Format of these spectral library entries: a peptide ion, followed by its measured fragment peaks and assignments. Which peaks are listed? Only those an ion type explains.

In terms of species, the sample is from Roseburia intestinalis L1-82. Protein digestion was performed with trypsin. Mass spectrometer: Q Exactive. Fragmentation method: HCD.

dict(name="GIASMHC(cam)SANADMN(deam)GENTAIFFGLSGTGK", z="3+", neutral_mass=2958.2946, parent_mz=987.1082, mz=np.array([204.134,216.098,242.150,244.093,269.124,287.135,301.114,302.098,305.182,352.165,362.203,416.142,431.224,449.236,515.216,550.734,562.321,569.286,597.281,601.331,608.249,619.341,748.397,757.319,766.409,844.347,897.374,913.478,915.380,922.858,1026.561,1029.423,1097.599,1100.462,1198.464,1198.646,1215.488,1295.674,1312.689,1346.525,1347.532,1441.734,1518.571,1613.775,1647.621]), RelativeIntensity=np.array([0.14,0.24,0.10,0.07,0.06,0.07,0.09,0.18,0.15,0.08,0.31,0.13,0.08,0.69,0.06,0.06,0.13,0.08,0.17,0.07,0.06,0.66,0.08,0.10,0.60,0.09,0.09,1.00,0.18,0.06,0.57,0.18,0.40,0.25,0.06,0.18,0.46,0.09,0.16,0.20,0.22,0.07,0.07,0.12,0.09]), assignment=["y2","int. NT","b3","int. EN","int. NTA-H2O","int. NTA","int. NAD","int. N(deam)GE","y3","int. FFG","y4","int. N(deam)GEN","y5-H2O","y5","b10++","b11++","y6","a6","b6","y7-H2O","b12++","y7","y8-H2O","b7","y8","b8","b9-H2O","y9","b9","b18-H2O++","y10","b10","y11","b11","b12-NH3","y12","b12","y13-NH3","y13","b13","b13 13C","y14","b15","y16","b16"])
ID confidence: good

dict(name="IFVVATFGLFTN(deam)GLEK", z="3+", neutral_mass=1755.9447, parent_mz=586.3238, mz=np.array([129.102,130.086,143.118,147.113,171.112,171.149,199.144,219.149,221.128,231.113,233.165,247.144,249.123,254.150,258.145,261.159,270.181,272.160,276.155,286.139,300.155,306.144,318.181,346.209,360.228,377.182,389.237,417.249,419.228,446.260,459.294,530.330,561.288,613.372,644.323,662.335,791.391,809.403,817.459,835.471,922.488,961.500,979.510,1126.575]), RelativeIntensity=np.array([0.22,0.10,0.20,0.20,0.14,0.20,0.19,0.14,0.28,0.08,0.88,0.17,0.18,0.11,0.26,0.67,0.09,0.08,0.25,0.10,0.08,0.11,0.15,0.23,0.25,0.09,0.09,0.12,0.08,0.60,0.12,0.16,0.77,0.13,0.11,1.00,0.11,0.71,0.11,0.08,0.08,0.10,0.19,0.07]), assignment=["y1-H2O","y1-NH3","int. VA-CO","y1","int. VA","int. VV-CO","int. VV","int. FV-CO","int. TF-CO","int. TF-H2O","a2","int. FV","int. TF","int. VAT-H2O","y2-H2O","b2","int. VVA","int. VAT","y2","int. N(deam)GL","int. GLE","int. TFG","int. FGL","int. FVV","b3","int. ATFG","y3","int. FVVA","int. VATF","y4","b4","b5","y5","b6-H2O","y6-H2O","y6","y7-H2O","y7","b8-H2O","b8","y8","y9-H2O","y9","y10"])
ID confidence: firm

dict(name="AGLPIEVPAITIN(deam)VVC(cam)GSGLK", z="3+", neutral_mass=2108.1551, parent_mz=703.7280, mz=np.array([147.113,242.150,268.165,282.181,317.218,330.166,339.202,340.186,383.228,404.251,424.291,439.255,452.287,461.272,581.328,607.344,611.340,621.302,652.402,680.396,720.371,819.440,848.487,934.467,961.571,1047.552,1148.597,1429.772]), RelativeIntensity=np.array([0.23,0.29,0.10,0.25,0.29,0.22,0.14,0.76,0.18,0.12,0.09,0.58,0.10,0.43,0.17,0.25,0.29,0.81,0.25,0.42,0.93,0.39,0.16,1.00,0.09,0.24,0.21,0.17]), assignment=["y1","b3","int. GLP","int. PAI","y3","int. TIN(deam)","b4","int. PIE","int. PAIT","y4","a5","int. PIEV","b5","y5","b6","int. PIEVPA","int. PAITIN(deam)","y6","a7","b7","y7","y8","b9","y9","b10","y10","y11","y14"])
ID confidence: firm